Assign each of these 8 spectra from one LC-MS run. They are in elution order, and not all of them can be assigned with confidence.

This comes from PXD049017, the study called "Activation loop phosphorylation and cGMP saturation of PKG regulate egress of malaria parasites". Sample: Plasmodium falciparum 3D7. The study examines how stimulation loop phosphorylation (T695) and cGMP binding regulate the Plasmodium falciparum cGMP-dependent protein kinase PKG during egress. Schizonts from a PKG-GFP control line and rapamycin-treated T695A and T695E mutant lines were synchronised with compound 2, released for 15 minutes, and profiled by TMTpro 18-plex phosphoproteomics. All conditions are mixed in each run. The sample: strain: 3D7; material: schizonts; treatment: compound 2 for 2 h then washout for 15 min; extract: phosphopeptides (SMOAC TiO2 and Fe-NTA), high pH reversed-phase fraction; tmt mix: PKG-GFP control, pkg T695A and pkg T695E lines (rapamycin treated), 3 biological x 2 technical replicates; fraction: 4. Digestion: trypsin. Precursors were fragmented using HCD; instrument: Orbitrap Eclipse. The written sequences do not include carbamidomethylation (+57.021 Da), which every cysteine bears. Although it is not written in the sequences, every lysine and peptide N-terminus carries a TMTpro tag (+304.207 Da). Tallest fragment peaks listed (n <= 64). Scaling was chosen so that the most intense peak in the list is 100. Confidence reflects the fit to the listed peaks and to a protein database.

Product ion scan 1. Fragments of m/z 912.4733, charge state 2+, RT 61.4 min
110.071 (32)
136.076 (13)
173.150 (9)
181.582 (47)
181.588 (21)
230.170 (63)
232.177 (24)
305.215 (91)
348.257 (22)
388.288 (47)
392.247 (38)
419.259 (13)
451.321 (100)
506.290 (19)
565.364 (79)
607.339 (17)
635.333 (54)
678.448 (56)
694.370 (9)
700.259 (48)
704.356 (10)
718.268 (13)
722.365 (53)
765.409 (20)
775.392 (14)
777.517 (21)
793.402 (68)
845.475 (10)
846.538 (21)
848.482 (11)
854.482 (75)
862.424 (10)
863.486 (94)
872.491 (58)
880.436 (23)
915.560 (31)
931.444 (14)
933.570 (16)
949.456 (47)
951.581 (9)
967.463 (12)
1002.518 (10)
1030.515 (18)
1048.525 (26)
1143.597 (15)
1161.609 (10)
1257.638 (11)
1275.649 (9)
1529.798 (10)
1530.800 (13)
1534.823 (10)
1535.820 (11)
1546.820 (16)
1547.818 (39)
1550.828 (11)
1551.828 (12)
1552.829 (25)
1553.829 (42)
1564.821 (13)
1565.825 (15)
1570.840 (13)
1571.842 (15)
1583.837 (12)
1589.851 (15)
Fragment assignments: 451.321 [y1] | 565.364 [y2] | 678.448 [y3] | 777.517 [y4] | 392.247 [b1] | 506.290 [b2] | 635.333 [b3] | 722.365 [b4] | 793.402 [b5] | 880.436 [b6] | 846.538 [y5-H3PO4] | 933.570 [y6-H3PO4] | 704.356 [b4-H2O] | 775.392 [b5-H2O] | 862.424 [b6-H2O] | 949.456 [b7-H3PO4] | 1048.525 [b8-H3PO4] | 1161.609 [b9-H3PO4] | 1275.649 [b10-H3PO4] | 607.339 [a3] | 694.370 [a4] | 765.409 [a5] | 863.486 [prec-H3PO4++] | 305.215 [whole tag]
Best hit: SNESASS(ph)VLNK
Match confidence: near certain, 99%
Precursor mass error: -0.1 ppm; Source protein: TOG domain-containing protein (PF3D7_1322200, A0A5K1K9E8); Neutral mass: 1822.932 Da; Residues the ladder does not order: none

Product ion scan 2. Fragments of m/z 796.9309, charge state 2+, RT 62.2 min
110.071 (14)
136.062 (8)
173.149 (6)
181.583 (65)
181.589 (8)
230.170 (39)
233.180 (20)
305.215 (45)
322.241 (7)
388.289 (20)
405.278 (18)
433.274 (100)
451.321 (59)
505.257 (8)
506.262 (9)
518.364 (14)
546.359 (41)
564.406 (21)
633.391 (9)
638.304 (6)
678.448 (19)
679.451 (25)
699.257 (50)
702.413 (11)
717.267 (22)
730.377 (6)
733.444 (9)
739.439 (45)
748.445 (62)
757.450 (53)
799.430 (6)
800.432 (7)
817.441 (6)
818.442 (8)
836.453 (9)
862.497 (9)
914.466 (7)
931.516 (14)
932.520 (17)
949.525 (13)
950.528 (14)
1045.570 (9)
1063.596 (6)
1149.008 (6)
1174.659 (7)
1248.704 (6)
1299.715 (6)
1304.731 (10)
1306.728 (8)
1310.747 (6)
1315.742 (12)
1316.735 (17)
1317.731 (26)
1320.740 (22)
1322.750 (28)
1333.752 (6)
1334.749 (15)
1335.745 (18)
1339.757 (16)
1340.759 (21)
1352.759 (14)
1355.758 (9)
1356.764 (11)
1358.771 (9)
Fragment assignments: 451.321 [y1] | 564.406 [y2] | 678.448 [y3] | 433.274 [b1] | 546.359 [b2] | 633.391 [b3] | 862.497 [y5-H3PO4] | 949.525 [y6-H3PO4] | 702.413 [b4-H3PO4] | 817.441 [b5-H3PO4] | 405.278 [a1] | 518.364 [a2] | 305.215 [whole tag] | 950.528 [y6-H3PO4 iso1]
Best hit: QISS(ph)DNLK
Match confidence: near certain, 98%
Precursor mass error: +0.3 ppm; Source protein: CRAL/TRIO domain-containing protein, putative (PF3D7_0626400, C6KTA0); Neutral mass: 1591.847 Da; Residues the ladder does not order: S4-D5

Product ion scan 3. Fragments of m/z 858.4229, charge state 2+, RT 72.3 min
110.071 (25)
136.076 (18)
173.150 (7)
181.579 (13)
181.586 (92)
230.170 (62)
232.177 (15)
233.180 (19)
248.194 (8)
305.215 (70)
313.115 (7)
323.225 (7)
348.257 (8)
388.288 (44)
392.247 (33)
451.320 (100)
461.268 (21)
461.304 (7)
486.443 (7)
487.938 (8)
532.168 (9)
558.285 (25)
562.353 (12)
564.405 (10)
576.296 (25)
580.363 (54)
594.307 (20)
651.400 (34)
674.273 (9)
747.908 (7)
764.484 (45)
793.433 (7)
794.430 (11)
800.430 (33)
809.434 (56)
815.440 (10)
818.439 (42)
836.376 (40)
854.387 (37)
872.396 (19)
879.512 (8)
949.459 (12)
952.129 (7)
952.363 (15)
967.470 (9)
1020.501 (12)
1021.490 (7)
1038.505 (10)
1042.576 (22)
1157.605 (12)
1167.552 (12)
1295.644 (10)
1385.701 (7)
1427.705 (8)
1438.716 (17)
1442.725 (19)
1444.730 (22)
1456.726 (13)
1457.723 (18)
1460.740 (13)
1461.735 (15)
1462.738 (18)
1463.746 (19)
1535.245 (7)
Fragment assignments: 451.320 [y1] | 580.363 [y2] | 651.400 [y3] | 764.484 [y4] | 879.512 [y5] | 1042.576 [y6] | 1157.605 [y7] | 392.247 [b1] | 674.273 [b3] | 952.363 [b5] | 562.353 [y2-H2O] | 461.268 [b2-H3PO4] | 576.296 [b3-H3PO4] | 854.387 [b5-H3PO4] | 967.470 [b6-H3PO4] | 1038.505 [b7-H3PO4] | 1167.552 [b8-H3PO4] | 809.434 [prec-H3PO4++] | 136.076 [Imm-Y] | 305.215 [whole tag]
Best hit: SS(ph)DYDLAEK
Match confidence: near certain, 98%
Precursor mass error: +0.0 ppm; Source protein: phosphoenolpyruvate carboxykinase (ATP) (PF3D7_1342800, Q8IDR1); Neutral mass: 1714.831 Da; Residues the ladder does not order: none

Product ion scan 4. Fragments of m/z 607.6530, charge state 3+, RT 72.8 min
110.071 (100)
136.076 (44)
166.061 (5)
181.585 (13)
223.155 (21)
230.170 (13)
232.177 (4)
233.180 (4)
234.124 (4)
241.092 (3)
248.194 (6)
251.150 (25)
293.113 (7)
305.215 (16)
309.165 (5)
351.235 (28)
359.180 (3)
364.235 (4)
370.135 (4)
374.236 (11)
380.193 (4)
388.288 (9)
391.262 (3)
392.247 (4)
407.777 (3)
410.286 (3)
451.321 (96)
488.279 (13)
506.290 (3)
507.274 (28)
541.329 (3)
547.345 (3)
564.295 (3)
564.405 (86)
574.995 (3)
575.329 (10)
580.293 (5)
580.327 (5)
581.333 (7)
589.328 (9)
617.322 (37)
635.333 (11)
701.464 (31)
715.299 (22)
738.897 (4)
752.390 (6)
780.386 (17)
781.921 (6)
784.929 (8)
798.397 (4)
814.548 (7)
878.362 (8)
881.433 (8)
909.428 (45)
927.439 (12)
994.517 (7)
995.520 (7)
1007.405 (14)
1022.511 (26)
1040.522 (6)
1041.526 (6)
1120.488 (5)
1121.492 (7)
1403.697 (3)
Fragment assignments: 451.321 [y1] | 564.405 [y2] | 701.464 [y3] | 351.235 [y3++] | 814.548 [y4] | 407.777 [y4++] | 715.299 [b3] | 878.362 [b4] | 1007.405 [b5] | 1120.488 [b6] | 488.279 [b2-H3PO4] | 617.322 [b3-H3PO4] | 780.386 [b4-H3PO4] | 909.428 [b5-H3PO4] | 1022.511 [b6-H3PO4] | 580.293 [b7-H3PO4++] | 574.995 [prec-H3PO4+++] | 223.155 [internal LH-CO] | 251.150 [internal LH] | 293.113 [internal EY] | 364.235 [internal LHL] | 380.193 [internal ELH] | 110.071 [Imm-H] | 136.076 [Imm-Y] | 305.215 [whole tag] | 1121.492 [b6 iso1]
Best hit: S(ph)NEYELHLK
Match confidence: near certain, 99%
Precursor mass error: +0.3 ppm; Source protein: DUF4211 domain-containing protein (PF3D7_1357400, A0A5K1K8N6); Neutral mass: 1819.937 Da; Residues the ladder does not order: S1-E3

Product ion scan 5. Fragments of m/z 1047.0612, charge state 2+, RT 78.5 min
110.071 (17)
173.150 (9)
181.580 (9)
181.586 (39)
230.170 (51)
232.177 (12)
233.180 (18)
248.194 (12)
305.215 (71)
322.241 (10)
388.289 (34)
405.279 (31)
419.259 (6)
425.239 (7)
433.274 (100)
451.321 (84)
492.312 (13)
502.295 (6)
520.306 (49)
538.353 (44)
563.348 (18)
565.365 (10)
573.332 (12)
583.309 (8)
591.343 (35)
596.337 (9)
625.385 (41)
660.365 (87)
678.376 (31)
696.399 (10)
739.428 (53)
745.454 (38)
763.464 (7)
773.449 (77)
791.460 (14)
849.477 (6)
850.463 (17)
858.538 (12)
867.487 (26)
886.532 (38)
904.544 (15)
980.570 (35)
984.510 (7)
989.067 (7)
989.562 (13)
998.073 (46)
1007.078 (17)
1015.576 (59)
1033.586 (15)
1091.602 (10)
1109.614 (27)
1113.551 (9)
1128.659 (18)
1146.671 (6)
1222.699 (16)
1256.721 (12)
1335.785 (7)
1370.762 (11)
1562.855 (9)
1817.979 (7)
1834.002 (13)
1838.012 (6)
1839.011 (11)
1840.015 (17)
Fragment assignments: 451.321 [y1] | 538.353 [y2] | 625.385 [y3] | 739.428 [y4] | 867.487 [y5] | 980.570 [y6] | 1109.614 [y7] | 1222.699 [y8] | 1335.785 [y9] | 433.274 [b1] | 520.306 [b2] | 591.343 [b3] | 984.510 [b6] | 1113.551 [b7] | 849.477 [y5-H2O] | 850.463 [y5-NH3] | 1091.602 [y7-H2O] | 502.295 [b2-H2O] | 573.332 [b3-H2O] | 660.365 [b4-H3PO4] | 773.449 [b5-H3PO4] | 886.532 [b6-H3PO4] | 1015.576 [b7-H3PO4] | 1128.659 [b8-H3PO4] | 1256.721 [b9-H3PO4] | 1370.762 [b10-H3PO4] | 405.279 [a1] | 492.312 [a2] | 563.348 [a3] | 998.073 [prec-H3PO4++] | 305.215 [whole tag]
Best hit: QSAS(ph)IIELQNSSK
Match confidence: near certain, 99%
Precursor mass error: +0.8 ppm; Source protein: Oxidation resistance protein 1 (PF3D7_1344100, C0H5G9); Neutral mass: 2092.108 Da; Residues the ladder does not order: none

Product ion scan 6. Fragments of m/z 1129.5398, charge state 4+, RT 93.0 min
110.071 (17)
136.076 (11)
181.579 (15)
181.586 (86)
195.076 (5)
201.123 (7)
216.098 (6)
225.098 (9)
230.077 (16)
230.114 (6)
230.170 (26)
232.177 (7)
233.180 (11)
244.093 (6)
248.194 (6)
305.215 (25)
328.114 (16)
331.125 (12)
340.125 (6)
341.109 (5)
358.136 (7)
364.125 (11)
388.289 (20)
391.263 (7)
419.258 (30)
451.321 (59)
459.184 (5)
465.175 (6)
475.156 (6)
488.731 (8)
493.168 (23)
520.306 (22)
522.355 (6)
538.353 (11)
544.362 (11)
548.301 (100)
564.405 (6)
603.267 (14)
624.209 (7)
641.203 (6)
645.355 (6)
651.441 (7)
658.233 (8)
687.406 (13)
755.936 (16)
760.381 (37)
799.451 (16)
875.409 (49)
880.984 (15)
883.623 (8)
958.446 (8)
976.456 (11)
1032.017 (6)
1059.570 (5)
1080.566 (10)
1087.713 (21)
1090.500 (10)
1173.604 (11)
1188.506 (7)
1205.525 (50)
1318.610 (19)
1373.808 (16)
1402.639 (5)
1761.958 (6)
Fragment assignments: 451.321 [y1] | 883.623 [y2] | 1087.713 [y4] | 544.362 [y4++] | 1373.808 [y7] | 687.406 [y7++] | 755.936 [y8++] | 799.451 [y9++] | 880.984 [y10++] | 1173.604 [y15++] | 419.258 [b1] | 548.301 [b2] | 645.355 [b3] | 760.381 [b4] | 875.409 [b5] | 976.456 [b6] | 1090.500 [b7] | 1205.525 [b8] | 1318.610 [b9] | 958.446 [b6-H2O] | 1188.506 [b8-NH3] | 1402.639 [b10-NH3] | 391.263 [a1] | 520.306 [a2] | 216.098 [internal TN] | 225.098 [internal SH] | 230.077 [internal ND] | 230.114 [internal TQ] | 244.093 [internal NE] | 328.114 [internal PDD] | 331.125 [internal DTN] | 358.136 [internal QND] | 459.184 [internal TQND] | 658.233 [internal PDDTND] | 110.071 [Imm-H] | 136.076 [Imm-Y] | 305.215 [whole tag]
Best hit: NEPDDTNDLTQNDIS(ph)LNDNEIYSHGNDGFKK
Match confidence: likely, 80%
Alternative assignments: NEPDDTNDLT(ph)QNDISLNDNEIYSHGNDGFKK (long shot, 15%)
Source protein: Uncharacterized protein (PF3D7_0807600, C0H4S8); Neutral mass: 4514.130 Da

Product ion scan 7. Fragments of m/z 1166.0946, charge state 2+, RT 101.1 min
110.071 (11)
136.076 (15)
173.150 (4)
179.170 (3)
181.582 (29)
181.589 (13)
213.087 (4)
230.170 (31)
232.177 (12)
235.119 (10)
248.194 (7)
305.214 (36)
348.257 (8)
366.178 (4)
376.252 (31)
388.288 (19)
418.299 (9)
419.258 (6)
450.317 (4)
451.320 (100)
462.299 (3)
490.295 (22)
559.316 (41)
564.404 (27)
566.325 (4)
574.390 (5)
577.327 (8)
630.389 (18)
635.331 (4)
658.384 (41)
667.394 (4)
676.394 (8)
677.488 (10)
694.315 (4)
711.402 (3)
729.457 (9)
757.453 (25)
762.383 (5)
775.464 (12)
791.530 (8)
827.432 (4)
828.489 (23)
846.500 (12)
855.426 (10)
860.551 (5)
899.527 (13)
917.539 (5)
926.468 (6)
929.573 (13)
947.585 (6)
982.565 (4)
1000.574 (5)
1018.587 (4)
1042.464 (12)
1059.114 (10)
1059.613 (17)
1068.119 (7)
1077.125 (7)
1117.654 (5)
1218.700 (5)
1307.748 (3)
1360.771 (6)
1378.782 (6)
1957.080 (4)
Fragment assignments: 451.320 [y1] | 564.404 [y2] | 677.488 [y3] | 791.530 [y4] | 376.252 [b1] | 490.295 [b2] | 855.426 [b5] | 926.468 [b6] | 860.551 [y5-H3PO4] | 947.585 [y6-H3PO4] | 1307.748 [y10-H3PO4] | 1378.782 [y11-H3PO4] | 559.316 [b3-H3PO4] | 658.384 [b4-H3PO4] | 757.453 [b5-H3PO4] | 828.489 [b6-H3PO4] | 899.527 [b7-H3PO4] | 1000.574 [b8-H3PO4] | 348.257 [a1] | 462.299 [a2] | 827.432 [a5] | 305.214 [whole tag]
Best hit: ANS(ph)VVAATSTSS(ph)NLIK
Match confidence: very likely, 85%
Alternative assignments: ANS(ph)VVAATSTS(ph)SNLIK (long shot, 10%)
Precursor mass error: -1.5 ppm; Source protein: AP2 domain transcription factor, putative (PF3D7_1107800, Q8IIS4); Neutral mass: 2330.175 Da; Residues the ladder does not order: S3-V5, A7-S12

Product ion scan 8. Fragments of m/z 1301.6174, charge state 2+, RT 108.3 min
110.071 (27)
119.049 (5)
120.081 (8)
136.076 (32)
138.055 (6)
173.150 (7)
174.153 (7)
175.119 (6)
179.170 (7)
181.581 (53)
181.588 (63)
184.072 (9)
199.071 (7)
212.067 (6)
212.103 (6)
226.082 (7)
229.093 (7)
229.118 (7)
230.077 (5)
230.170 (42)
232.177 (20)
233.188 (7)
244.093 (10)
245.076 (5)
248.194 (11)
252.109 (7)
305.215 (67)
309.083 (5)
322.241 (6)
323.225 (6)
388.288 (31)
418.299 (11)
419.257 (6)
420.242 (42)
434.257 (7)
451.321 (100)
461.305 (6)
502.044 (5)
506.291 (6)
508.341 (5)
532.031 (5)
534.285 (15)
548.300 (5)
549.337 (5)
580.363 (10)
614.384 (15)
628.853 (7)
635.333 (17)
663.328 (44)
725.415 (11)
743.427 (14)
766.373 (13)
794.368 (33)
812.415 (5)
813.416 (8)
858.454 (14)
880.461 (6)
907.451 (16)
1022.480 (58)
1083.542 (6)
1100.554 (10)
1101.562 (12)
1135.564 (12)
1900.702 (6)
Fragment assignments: 451.321 [y1] | 614.384 [y2] | 743.427 [y3] | 858.454 [y4] | 1100.554 [y7] | 420.242 [b1] | 534.285 [b2] | 663.328 [b3] | 794.368 [b4] | 907.451 [b5] | 1022.480 [b6] | 1135.564 [b7] | 725.415 [y3-H2O] | 506.291 [a2] | 635.333 [a3] | 766.373 [a4] | 226.082 [internal NE-H2O] | 229.118 [internal LD] | 230.077 [internal ND] | 244.093 [internal NE] | 245.076 [internal DE] | 136.076 [Imm-Y] | 305.215 [whole tag] | 1101.562 [y7 iso1]
Best hit: DNEMLDITS(ph)VGANDEYK
Match confidence: toss-up, 50%
Alternative assignments: DNEMLDIT(ph)SVGANDEYK (toss-up, 45%)
Source protein: Chromodomain-helicase-DNA-binding protein 1 homolog, putative (PF3D7_1023900, Q8IJG6); Neutral mass: 2601.220 Da